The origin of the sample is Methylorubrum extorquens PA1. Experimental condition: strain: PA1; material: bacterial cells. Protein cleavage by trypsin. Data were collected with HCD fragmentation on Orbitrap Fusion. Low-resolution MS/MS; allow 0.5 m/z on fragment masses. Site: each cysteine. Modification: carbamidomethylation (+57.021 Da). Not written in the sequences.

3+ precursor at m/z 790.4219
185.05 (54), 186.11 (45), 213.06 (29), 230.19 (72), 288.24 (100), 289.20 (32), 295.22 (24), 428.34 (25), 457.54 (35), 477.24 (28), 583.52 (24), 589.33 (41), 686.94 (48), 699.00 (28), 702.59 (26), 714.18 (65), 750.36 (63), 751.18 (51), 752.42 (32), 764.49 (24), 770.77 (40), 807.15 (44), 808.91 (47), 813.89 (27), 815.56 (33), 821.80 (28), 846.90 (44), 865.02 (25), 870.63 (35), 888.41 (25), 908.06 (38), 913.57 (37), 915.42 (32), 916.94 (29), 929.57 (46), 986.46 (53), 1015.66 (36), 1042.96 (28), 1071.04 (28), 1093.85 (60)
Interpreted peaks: 185.05: a2 | 213.06: b2 | 288.24: y2 | 428.34: b4 | 750.36: y14^2 | 807.15: y15^2 | 915.42: y17^2
Candidate: VLQSLDTLGAGFQLASHDLDIR
Chance of being right: 0.90
Modified residues: none; Formula: C104H169N29O34; Calculated monoisotopic mass: 2368.2387 Da; Mass error: +2.2 ppm